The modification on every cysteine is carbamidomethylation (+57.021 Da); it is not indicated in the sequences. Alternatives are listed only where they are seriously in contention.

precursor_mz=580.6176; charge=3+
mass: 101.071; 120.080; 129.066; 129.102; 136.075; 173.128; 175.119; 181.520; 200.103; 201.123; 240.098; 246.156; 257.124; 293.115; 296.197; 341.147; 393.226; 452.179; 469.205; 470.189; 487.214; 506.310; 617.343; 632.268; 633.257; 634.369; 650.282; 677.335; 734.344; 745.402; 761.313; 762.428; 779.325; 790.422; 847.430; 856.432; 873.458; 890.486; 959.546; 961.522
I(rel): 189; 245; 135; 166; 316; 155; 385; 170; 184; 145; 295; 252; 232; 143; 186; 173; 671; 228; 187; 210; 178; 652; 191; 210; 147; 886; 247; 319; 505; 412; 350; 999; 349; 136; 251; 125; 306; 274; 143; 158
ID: QQTEYEAQQQLFAR [confident]
Error: +2.0 ppm
Cleavages seen: 11 of 13
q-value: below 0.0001
Order taken from the database: T3-E4
Identified fragments: 101.071 a1 | 120.080 imm F | 136.075 imm Y | 175.119 y1 | 200.103 int(AQ) | 240.098 b2-NH3 | 246.156 y2 | 257.124 b2 | 293.115 int(EY) | 341.147 b3-NH3 | 393.226 y3 | 469.205 b4-H2O | 470.189 b4-NH3 | 487.214 b4 | 506.310 y4 | 617.343 y5-NH3 | 632.268 b5-H2O | 633.257 b5-NH3 | 634.369 y5 | 650.282 b5 | 745.402 y6-NH3 | 761.313 b6-H2O | 762.428 y6 | 779.325 b6 | 873.458 y7-NH3 | 890.486 y7 | 961.522 y8

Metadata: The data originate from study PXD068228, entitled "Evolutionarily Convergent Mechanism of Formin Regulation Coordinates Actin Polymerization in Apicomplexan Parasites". The biological source of the sample is Toxoplasma gondii ME49. The enzyme used for digestion was trypsin. Measurements were performed with Orbitrap Eclipse as the instrument.